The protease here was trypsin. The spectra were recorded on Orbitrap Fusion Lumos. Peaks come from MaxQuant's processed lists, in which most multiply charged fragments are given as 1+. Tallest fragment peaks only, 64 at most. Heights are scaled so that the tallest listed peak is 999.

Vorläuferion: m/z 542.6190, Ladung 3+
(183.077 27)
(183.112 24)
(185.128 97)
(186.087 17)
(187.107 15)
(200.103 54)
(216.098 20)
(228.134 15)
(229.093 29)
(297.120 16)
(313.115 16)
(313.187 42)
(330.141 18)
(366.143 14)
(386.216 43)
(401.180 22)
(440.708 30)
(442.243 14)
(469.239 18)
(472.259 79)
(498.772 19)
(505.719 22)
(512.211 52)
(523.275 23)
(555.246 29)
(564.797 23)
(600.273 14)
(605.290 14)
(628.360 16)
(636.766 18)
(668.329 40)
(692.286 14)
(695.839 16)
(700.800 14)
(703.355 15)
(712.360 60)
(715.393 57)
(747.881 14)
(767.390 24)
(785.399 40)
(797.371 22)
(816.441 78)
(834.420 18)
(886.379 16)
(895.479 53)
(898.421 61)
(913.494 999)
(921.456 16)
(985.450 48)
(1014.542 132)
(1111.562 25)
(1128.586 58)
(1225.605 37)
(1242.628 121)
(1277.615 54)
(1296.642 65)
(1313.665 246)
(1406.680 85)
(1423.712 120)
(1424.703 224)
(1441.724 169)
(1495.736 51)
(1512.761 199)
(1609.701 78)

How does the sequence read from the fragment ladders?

The uncharged mass of the precursor at m/z 542.6190 (3+) is 1624.835 Da.

y ladder, read from the C-terminal end, beginning with water plus a proton (19.018):
y(n) 472.259: +453.241 = an unread stretch
y(n) 628.360: +156.101 = R
y(n) 715.393: +87.033 = S
y(n) 816.441: +101.048 = T
y(n) 913.494: +97.053 = P
y(n) 1014.542: +101.048 = T
y(n) 1128.586: +114.044 = N
y(n) 1242.628: +114.042 = N
y(n) 1313.665: +71.037 = A
y(n) 1441.724: +128.059 = Q
y(n) 1512.761: +71.037 = A
Step from the final y ion to the whole peptide (MH+): 113.08 = L/I

With a proton (1.007) as the starting point, the b ladder from the N-terminus reads:
b2 185.128: +184.121 = a gap (could be A + L/I, in either order)
b3 313.187: +128.059 = Q

Together the steps give LAQANNTPTSR[453.241 Da], with each open stretch written as its mass. Mass does not tell L from I, so L stands for either.

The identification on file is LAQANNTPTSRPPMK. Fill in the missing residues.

The gap of 453.241 is PPMK, calculated 453.241.
The whole peptide comes to 1624.836 Da, against 1624.835 measured.

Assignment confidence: 99%
Annotated peaks: 472.26 y4, 628.36 y5, 715.39 y6, 816.44 y7, 913.49 y8, 1014.54 y9, 1128.59 y10, 564.80 y10++, 1242.63 y11, 1313.67 y12, 1441.72 y13, 1512.76 y14, 185.13 b2, 313.19 b3, 895.48 y8-H2O, 498.77 y9-H2O++, 1111.56 y10-NH3, 1225.61 y11-NH3, 1296.64 y12-NH3, 1423.71 y13-H2O, 1424.70 y13-NH3, 712.36 y13-H2O++, 1495.74 y14-NH3, 747.88 y14-H2O++, 186.09 int. AN, 200.10 int. AQ, 216.10 int. NT, 229.09 int. NN, 330.14 int. NNT, 401.18 int. ANNT, 442.24 int. PTSR